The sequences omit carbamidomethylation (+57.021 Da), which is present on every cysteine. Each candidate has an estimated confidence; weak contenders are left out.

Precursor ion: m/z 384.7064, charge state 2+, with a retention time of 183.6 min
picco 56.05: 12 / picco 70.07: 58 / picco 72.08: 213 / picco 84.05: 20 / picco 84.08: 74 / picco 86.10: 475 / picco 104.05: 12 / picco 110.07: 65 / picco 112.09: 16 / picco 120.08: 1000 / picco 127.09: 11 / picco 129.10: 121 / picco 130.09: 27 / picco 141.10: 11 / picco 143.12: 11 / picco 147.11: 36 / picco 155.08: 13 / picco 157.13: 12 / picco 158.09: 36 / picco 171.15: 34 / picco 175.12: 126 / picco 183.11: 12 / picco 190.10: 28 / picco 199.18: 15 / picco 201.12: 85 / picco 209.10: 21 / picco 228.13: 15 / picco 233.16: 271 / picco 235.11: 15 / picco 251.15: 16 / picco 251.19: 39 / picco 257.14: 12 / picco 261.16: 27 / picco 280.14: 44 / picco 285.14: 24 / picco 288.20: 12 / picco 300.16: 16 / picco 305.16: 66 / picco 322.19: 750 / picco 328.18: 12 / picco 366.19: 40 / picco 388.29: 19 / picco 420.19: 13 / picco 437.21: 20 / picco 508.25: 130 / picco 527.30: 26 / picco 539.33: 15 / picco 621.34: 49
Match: HALEGNK
Probability correct: 0.75
Observed mass: 767.398 Da
Peaks accounted for: 322.19 b_3, 86.10 Imm-L/I, 508.25 b_5, 129.10 y_1-H2O, 84.08 Imm-K-NH3, 110.07 Imm-H, 147.11 y_1, 261.16 y_2, 130.09 y_1-NH3, 209.10 b_2, 84.05 Imm-E-H2O, 300.16 int(LEG)

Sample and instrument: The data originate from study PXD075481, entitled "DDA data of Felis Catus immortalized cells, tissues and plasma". Sample species: Felis catus. Sample conditions: material: brain tissue; health: healthy. Protease: trypsin. The spectra come from Q Exactive HF, and fragmentation was by HCD.